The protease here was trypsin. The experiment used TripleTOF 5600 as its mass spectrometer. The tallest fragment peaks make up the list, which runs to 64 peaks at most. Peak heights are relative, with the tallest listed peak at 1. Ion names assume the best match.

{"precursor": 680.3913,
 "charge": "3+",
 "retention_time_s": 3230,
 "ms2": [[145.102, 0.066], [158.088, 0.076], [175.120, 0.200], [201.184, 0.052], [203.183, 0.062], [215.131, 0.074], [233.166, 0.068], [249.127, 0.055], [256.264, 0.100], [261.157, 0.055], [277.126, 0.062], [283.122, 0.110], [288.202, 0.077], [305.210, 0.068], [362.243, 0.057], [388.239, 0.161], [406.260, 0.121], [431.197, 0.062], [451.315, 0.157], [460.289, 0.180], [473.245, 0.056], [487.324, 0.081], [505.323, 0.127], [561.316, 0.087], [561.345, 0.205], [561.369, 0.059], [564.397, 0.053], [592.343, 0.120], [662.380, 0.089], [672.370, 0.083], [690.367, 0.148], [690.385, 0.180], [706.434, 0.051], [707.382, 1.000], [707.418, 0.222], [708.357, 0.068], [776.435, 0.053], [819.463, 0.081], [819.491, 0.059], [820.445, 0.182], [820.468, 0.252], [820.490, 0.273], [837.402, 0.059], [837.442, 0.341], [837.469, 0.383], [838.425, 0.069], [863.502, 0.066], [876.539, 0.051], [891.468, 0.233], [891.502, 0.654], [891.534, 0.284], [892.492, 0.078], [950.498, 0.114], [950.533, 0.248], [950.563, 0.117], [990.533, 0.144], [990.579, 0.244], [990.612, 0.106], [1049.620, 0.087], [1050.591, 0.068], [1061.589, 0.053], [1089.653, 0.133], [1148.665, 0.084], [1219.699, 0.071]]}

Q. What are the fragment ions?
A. 175.120 [y1 +R]; 288.202 [y2 +L]; 460.289 [y4 +AT]; 561.345 [y5 +T]; 690.385 [y6 +E]; 837.442 [y7 +F]; 950.533 [y8 +L]; 1049.620 [y9 +V]; 1148.665 [y10 +V]; 1219.699 [y11 +A]; 406.260 [b1 +(itraq8)-T]; 505.323 [b2 +V]; 707.382 [b4 +SD]; 820.468 [b5 +L]; 891.502 [b6 +A]; 990.579 [b7 +V]; 1089.653 [b8 +V]; 672.370 [y6-H2O]; 487.324 [b2-H2O]; 233.166 [LF-CO internal]; 261.157 [LF internal]; 305.210 [tag ion]

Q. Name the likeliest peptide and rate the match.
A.
1. (itraq8)-TVSDLAVVLFETATLR (confidence 99%)

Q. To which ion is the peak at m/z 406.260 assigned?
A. m/z 406.260 represents b1, namely the first residue (T), charge 1+.

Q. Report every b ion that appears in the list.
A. b1, b2, b4, b5, b6, b7 and b8.

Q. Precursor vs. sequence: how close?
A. theoretical_mz=680.3945; error=-4.7 ppm.